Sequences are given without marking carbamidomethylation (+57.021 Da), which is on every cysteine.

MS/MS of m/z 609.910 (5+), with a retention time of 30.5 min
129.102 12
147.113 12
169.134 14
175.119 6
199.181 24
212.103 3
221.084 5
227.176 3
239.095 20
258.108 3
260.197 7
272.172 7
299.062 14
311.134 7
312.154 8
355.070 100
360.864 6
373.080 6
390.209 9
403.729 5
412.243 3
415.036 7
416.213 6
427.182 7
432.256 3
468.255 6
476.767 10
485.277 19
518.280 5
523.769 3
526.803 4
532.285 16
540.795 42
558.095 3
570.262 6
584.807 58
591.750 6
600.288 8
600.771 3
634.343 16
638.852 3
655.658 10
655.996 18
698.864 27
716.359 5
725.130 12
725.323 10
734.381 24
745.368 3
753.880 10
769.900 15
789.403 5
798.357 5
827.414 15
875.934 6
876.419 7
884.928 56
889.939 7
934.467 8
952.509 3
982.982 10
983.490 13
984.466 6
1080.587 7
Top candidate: KGKPNIGQEQPVDDAAEVPQREPEKER selected as M+1 - fairly high
Mods: none
Formula: C128H210N40O46
Theoretical neutral mass: 3043.5323 Da
Explained intensity: 56%
Taxon: Homo sapiens
Order not fixed by the main ion series: K1-Q8, P19-E24, K25-E26
Annotated peaks: 175.12 y1, 212.10 internal-PN, 258.11 internal-QE, 312.15 internal-PVD, 360.86 b10+++, 390.21 y9+++, 403.73 b8-NH3++, 412.24 b8++, 427.18 internal-PVDD, 432.26 y3, 468.26 b9-NH3++, 476.77 b9++, 532.29 b10-NH3++, 540.80 b10++, 584.81 y9++, 634.34 y10++, 638.85 b12++, 655.66 y17+++, 656.00 y17+++ iso1, 698.86 y11++, 734.38 y12++, 745.37 b14-NH3++, 753.88 b14++, 769.90 y13++, 789.40 b15++, 827.41 y14++, 875.93 y15-H2O++, 876.42 y15-NH3++, 884.93 y15++, 934.47 y16++, 952.51 b9, 982.98 y17++, 983.49 y17++ iso1, 1080.59 b10

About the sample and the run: The sample was taken from Homo sapiens. Digestion was done with trypsin. Acquired with HCD fragmentation.